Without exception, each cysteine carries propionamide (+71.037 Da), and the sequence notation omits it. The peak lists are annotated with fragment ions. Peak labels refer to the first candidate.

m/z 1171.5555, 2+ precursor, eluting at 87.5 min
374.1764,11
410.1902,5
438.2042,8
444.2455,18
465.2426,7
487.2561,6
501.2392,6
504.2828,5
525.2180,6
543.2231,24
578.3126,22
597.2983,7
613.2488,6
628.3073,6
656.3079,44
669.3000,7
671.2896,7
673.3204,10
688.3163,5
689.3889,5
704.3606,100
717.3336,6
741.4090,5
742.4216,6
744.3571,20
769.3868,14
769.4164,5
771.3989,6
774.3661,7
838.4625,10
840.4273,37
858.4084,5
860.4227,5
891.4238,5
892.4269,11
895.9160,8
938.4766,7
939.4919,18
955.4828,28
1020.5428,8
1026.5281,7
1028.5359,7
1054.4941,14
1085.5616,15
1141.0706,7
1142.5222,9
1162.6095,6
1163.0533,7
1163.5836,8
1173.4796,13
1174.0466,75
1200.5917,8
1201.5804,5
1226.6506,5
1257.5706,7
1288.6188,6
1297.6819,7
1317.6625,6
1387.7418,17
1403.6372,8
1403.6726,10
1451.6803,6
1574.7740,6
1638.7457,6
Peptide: unassigned
Precursor neutral mass: 2341.096 Da

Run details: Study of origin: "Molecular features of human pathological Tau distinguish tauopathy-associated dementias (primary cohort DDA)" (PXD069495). Biological source: Homo sapiens. The sample: material: cerebral cortex; clinical group: chronic traumatic encephalopathy; extract: sarkosyl-insoluble fraction. Protein cleavage by trypsin. Measured on timsTOF Pro.